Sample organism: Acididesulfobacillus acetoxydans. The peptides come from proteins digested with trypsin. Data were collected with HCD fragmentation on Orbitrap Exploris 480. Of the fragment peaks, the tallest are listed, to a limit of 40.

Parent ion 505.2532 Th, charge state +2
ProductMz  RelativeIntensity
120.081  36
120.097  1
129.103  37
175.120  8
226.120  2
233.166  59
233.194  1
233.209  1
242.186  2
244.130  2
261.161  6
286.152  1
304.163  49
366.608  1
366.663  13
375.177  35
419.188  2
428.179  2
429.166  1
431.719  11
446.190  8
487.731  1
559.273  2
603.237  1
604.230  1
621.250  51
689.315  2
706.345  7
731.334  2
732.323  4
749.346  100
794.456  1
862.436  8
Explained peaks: 175.120: y1 +R | 304.163: y2 +E | 419.188: y3 +D | 621.250: y5 +DS | 749.346: y6 +K | 375.177: y6 2+ | 862.436: y7 +I | 431.719: y7 2+ | 261.161: b2 +FI | 706.345: b6 | 286.152: y2-H2O | 603.237: y5-H2O | 604.230: y5-NH3 | 731.334: y6-H2O | 732.323: y6-NH3 | 366.663: y6-NH3 2+ | 244.130: b4-NH3 2+ | 689.315: b6-NH3 | 233.166: a2 | 242.186: IK internal | 446.190: KDSD internal | 120.081: imm. F
ID: FIKDSDER [99%]
Elemental formula: C43H68N12O16; Backbone bonds with an ion: 6 of 7; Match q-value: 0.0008; Source protein: S1 domain profile (DEACI_0540, A0A8S0XAI8)